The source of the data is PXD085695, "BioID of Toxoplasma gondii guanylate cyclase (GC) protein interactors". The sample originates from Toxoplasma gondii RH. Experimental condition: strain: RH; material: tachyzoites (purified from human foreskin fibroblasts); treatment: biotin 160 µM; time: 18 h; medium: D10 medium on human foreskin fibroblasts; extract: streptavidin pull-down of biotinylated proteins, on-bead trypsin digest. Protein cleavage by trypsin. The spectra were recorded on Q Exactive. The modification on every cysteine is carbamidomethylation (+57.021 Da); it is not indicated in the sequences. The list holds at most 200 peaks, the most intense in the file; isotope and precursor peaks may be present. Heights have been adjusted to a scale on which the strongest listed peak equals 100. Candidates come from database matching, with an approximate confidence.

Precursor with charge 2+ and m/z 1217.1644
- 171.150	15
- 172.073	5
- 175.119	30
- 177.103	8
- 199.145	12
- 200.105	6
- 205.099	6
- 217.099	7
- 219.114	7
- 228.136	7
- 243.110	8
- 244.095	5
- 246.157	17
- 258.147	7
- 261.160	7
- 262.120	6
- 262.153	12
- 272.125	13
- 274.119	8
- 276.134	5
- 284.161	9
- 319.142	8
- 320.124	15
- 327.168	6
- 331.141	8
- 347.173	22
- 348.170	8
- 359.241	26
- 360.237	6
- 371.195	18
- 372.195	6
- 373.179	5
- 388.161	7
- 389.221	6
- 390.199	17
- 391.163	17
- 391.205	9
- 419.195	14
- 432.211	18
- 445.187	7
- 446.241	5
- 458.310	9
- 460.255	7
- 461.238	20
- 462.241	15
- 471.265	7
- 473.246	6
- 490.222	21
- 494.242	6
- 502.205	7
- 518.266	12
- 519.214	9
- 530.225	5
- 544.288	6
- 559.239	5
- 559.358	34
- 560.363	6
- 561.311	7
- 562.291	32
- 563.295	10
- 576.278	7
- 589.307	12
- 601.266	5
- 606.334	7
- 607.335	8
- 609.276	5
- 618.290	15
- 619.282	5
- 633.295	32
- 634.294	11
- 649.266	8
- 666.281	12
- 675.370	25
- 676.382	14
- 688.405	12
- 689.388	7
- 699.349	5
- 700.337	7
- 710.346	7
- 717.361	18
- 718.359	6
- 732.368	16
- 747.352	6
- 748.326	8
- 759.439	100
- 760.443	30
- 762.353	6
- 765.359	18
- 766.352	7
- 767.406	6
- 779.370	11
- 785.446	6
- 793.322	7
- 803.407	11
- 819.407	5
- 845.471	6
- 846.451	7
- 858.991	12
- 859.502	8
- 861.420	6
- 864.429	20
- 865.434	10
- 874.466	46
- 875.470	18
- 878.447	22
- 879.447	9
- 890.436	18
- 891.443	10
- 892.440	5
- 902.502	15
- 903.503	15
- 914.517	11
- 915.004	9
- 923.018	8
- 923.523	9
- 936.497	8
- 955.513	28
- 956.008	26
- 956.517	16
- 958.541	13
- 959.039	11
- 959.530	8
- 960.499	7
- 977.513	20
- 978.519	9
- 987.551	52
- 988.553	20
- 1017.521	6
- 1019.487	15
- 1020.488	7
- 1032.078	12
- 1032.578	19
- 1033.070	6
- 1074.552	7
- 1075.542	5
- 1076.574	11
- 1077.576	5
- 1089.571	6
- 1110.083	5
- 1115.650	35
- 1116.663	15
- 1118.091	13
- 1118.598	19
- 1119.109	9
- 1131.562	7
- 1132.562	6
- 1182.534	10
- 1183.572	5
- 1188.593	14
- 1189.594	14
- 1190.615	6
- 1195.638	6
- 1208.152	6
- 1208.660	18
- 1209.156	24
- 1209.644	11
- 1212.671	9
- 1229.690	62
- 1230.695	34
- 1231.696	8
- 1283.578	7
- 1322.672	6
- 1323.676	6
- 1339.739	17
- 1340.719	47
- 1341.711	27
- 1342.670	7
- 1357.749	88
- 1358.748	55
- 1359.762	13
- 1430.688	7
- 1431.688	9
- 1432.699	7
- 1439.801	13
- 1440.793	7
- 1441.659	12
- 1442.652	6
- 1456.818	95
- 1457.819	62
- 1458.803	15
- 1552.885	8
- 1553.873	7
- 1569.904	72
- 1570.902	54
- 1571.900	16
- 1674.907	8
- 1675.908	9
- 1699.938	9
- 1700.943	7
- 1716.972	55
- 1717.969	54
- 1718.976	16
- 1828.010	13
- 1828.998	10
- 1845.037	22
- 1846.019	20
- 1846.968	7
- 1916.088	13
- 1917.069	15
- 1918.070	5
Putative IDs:
  VVGDFAQFLVQNKLDAETVLAR (high, 99%)
Mods: none
Precursor mass error: +3.2 ppm
Bond coverage: 19 of 21
Protein match: pyruvate carboxylase (BN1205_032410, V4YQK1)
Organism: Toxoplasma gondii
Order not fixed by the main ion series: G3-D4
Peak assignments: 759.439 = y7, 1456.818 = y13, 1357.749 = y12, 1569.904 = y14, 1229.690 = y11, 1457.819 = y13 isotope, 1358.748 = y12 isotope, 1716.972 = y15, 1717.969 = y15 isotope, 1570.902 = y14 isotope, 987.551 = y9, 1340.719 = y12-NH3, 874.466 = y8, 1115.650 = y10, 1230.695 = y11 isotope, 559.358 = y5, 175.119 = y1, 760.443 = y7 isotope, 1341.711 = y12-NH3 isotope, 359.241 = y3, 1209.156 = parent-NH3++ isotope, 1845.037 = y16, 347.173 = int(FAQ), 977.513 = b9, 988.553 = y9 isotope, 864.429 = b8, 1118.598 = y20++ isotope, 1032.578 = y18++ isotope, 1208.660 = parent-NH3++, 717.361 = b7, 371.195 = b4, 875.470 = y8 isotope, 391.163 = int(GDFA), 1339.739 = y12-H2O, 246.157 = y2, 1718.976 = y15 2nd isotope, 1571.900 = y14 2nd isotope, 320.124 = int(GDF), 171.150 = a2, 1116.663 = y10 isotope, 419.195 = int(VGDF), 1118.091 = y20++, 1359.762 = y12 2nd isotope, 1828.010 = y16-NH3, 958.541 = y17++, 1439.801 = y13-NH3, 272.125 = int(VGD), 1916.088 = y17, 589.307 = b6, 518.266 = b5, 199.145 = b2, 858.991 = y15++, 1032.078 = y18++, 688.405 = y6, 959.039 = y17++ isotope, 1076.574 = b10, 865.434 = b8 isotope, 1828.998 = y16-NH3 isotope, 1675.908 = b15 isotope, 978.519 = b9 isotope, 458.310 = y4, 923.523 = y16++ isotope, 1212.671 = y11-NH3, 1119.109 = y20++ 2nd isotope, 1699.938 = y15-NH3, 243.110 = int(QN), 1674.907 = b15, 923.018 = y16++, 1231.696 = y11 2nd isotope, 1552.885 = y14-NH3, 1700.943 = y15-NH3 isotope, 219.114 = int(FA), 228.136 = int(VQ), 261.160 = int(FL), 1440.793 = y13-NH3 isotope, 700.337 = b7-NH3, 460.255 = int(AQFL), 1033.070 = y18++ 2nd isotope, 200.105 = int(AQ), 372.195 = b4 isotope, 718.359 = b7 isotope, 494.242 = int(FAQF), 389.221 = int(QFL), 560.363 = y5 isotope, 1208.152 = parent-H2O++, 699.349 = b7-H2O, 1077.576 = b10 isotope, 276.134 = int(QF)